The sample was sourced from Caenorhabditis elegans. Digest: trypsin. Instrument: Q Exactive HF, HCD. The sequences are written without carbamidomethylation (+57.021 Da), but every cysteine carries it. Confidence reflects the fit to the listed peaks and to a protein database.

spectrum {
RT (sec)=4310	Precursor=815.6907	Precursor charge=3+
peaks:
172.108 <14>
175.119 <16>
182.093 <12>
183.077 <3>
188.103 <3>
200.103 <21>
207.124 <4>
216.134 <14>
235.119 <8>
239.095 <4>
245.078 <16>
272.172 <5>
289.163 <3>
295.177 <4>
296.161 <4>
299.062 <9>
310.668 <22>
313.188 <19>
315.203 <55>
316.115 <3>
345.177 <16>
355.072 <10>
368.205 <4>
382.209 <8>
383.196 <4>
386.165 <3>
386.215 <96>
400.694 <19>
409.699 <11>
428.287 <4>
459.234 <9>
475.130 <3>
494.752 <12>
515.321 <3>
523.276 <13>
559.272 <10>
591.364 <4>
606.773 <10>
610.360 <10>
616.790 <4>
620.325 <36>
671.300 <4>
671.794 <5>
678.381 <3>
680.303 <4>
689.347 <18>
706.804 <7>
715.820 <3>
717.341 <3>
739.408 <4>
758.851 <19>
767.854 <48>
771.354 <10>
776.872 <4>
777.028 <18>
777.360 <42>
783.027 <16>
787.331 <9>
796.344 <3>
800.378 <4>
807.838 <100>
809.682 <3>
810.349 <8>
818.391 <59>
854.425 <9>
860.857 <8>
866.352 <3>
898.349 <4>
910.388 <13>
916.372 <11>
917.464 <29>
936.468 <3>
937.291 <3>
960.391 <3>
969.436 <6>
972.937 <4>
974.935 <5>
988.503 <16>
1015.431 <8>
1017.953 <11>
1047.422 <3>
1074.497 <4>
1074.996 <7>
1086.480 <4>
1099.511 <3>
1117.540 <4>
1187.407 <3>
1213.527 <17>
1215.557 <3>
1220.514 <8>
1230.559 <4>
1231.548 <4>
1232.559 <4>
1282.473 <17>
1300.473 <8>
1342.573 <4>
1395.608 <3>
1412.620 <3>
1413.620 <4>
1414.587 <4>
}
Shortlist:
- QALSKVEDDEDEAVES[+79.9663]PHPNR	99%
Elemental formula: C97H154N29O43P | Mass error: +0.4 ppm | Share of listed intensity explained: 66% | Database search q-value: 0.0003 | From protein: MFS domain-containing protein (mct-4, H2L0E6) | Protein's organism: Caenorhabditis elegans | Precursor neutral mass: 2444.050 Da
Peaks accounted for:
mz,ion
386.215,y3
818.391,y7-H3PO4
315.203,internal-SKV
620.325,y5
917.464,y8-H3PO4
310.668,y5 2+
200.103,b2
313.188,b3
689.347,y6-H3PO4
1213.527,b11-NH3
988.503,y9-H3PO4
345.177,y6-H3PO4 2+
783.027,precursor-H3PO4 3+
245.078,internal-ED
175.119,y1
216.134,internal-SK
172.108,a2
910.388,y16-H3PO4 2+
523.276,y4
182.093,b2-H2O
494.752,y9-H3PO4 2+
916.372,y7
1017.953,y18-H3PO4 2+
409.699,y7-H3PO4 2+
606.773,b11-H2O 2+
559.272,y10-H3PO4 2+
610.360,b6-NH3
854.425,b8-NH3
459.234,y8-H3PO4 2+
787.331,y6
860.857,y15-H3PO4 2+
1015.431,y8
382.209,b4-H2O
235.119,internal-PH
1074.996,y19-H3PO4 2+ 13C
706.804,b13-H2O 2+
671.794,b12-NH3 2+
1232.559,y11-H3PO4
368.205,y3-H2O
295.177,b3-H2O
1074.497,y19-H3PO4 2+
1230.559,b11
898.349,y7-H2O
296.161,b3-NH3
428.287,internal-LSKV
1086.480,y9
616.790,y11-H3PO4 2+
207.124,internal-PH-CO
1342.573,b12-NH3
680.303,b12 2+
383.196,b4-NH3
1117.540,y10-H3PO4
739.408,b7-NH3
1413.620,b13-NH3
671.300,b12-H2O 2+
183.077,b2-NH3
289.163,y2
796.344,y14-H3PO4 2+
1412.620,b13-H2O
715.820,b13 2+
316.115,internal-DEA
809.682,precursor-H2O 3+
475.130,internal-DDED